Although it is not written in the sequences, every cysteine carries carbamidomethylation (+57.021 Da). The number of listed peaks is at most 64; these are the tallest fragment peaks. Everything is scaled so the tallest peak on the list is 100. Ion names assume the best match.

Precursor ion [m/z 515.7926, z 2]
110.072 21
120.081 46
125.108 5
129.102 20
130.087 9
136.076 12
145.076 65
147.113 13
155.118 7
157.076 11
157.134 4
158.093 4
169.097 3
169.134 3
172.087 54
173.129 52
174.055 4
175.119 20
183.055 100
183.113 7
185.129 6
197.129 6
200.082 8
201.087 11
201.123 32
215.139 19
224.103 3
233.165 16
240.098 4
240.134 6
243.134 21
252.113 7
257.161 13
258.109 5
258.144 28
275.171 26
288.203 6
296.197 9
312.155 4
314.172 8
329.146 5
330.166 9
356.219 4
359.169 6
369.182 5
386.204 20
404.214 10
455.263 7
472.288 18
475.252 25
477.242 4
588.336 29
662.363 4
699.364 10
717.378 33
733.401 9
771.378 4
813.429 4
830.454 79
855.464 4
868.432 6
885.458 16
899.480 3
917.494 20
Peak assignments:
147.113 → y1 +K
275.171 → y2 +Q
404.214 → y3 +E
475.252 → y4 +A
588.336 → y5 +L
717.378 → y6 +E
917.494 → y8 +SI
201.123 → b2 +LS
129.102 → y1-18
130.087 → y1-17
257.161 → y2-18
258.144 → y2-17
386.204 → y3-18
699.364 → y6-18
813.429 → y7-17
899.480 → y8-18
183.113 → b2-18
296.197 → b3-18
173.129 → a2
312.155 → internal-SIE-18
314.172 → internal-ELA
329.146 → internal-AEQ
330.166 → internal-SIE
356.219 → internal-IEL
Peptide matches:
- LSIELAEQK - near certain
PTMs: none; Chemical formula: C45H79N11O16; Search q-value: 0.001; Stretches of unproven order: none

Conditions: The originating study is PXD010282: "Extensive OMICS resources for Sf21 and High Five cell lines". Species listed for the study: Spodoptera frugiperda and Trichoplusia ni. Sample conditions: strain: Sf21; material: cells; extract: tryptic peptides, high pH reversed-phase prefractionated; method: MaxQuant Andromeda peak list, HCD FTMS. The proteins underwent trypsin digestion. The software merged each recognised isotope cluster into one peak at charge 1.